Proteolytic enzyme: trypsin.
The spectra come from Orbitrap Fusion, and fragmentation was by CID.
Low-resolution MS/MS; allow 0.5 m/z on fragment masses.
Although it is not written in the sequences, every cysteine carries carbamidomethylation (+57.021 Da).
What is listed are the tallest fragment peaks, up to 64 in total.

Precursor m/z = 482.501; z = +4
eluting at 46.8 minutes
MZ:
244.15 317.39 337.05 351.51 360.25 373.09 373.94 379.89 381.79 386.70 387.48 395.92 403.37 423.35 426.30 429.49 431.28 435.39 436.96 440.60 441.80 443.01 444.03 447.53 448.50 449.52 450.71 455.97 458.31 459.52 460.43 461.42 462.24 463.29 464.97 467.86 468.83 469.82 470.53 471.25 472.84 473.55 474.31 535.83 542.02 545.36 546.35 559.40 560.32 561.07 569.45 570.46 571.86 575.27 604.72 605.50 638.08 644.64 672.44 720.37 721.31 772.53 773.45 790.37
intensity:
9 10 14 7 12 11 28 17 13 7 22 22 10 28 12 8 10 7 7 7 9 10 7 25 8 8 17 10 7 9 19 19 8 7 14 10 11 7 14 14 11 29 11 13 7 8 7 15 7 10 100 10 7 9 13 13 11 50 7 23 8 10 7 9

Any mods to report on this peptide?
Nope.

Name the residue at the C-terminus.
Residue: arginine (R).

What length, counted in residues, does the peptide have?
17 amino acid residues.

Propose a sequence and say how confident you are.
FKEANEAYEVLSDAGKR
How sure: high
Competing matches: none found

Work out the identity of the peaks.
360.25 y3
395.92 b7++
423.35 y8++
431.28 y4
458.31 b4-H2O
542.02 b9++
569.45 y10++
604.72 y11++
790.37 b7

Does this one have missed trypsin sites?
Yes, 2: after K2 and K16.

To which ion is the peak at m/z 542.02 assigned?
You are looking at b9++ at m/z 542.02, which corresponds to the first 9 residues (FKEANEAYE), charge 2+.